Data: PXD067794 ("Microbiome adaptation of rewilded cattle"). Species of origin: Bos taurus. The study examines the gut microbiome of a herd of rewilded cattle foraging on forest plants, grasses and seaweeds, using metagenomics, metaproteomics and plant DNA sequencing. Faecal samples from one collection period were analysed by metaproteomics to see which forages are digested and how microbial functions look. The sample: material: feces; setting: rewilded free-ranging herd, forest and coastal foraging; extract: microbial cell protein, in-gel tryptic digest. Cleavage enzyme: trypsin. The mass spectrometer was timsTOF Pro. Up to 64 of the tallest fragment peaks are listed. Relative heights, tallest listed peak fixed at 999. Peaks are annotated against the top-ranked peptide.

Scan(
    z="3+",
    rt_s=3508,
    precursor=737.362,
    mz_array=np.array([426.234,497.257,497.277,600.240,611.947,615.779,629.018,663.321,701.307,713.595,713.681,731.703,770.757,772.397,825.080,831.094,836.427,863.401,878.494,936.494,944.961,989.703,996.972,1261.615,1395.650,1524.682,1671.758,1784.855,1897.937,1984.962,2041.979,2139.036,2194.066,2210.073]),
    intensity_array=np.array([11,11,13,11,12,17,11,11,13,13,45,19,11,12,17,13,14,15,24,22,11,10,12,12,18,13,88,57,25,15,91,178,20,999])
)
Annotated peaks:
m/z 878.494: y7
m/z 497.257: y8^2 +D
m/z 1395.650: y12
m/z 1524.682: y13 +E
m/z 1671.758: y14 +F
m/z 1784.855: y15 +I
m/z 1897.937: y16 +L
m/z 1984.962: y17 +S
m/z 2041.979: y18 +G
m/z 2139.036: y19 +P
m/z 713.681: y19^3
m/z 426.234: b5
m/z 2210.073: parent
Sequence: APGSLIFEATDDDELTFRGR
Conf.: high, 99%
Modified residues: none
Share of listed intensity explained: 85%
Backbone bonds with an ion: 10 of 19
Neutral mass: 2209.064 Da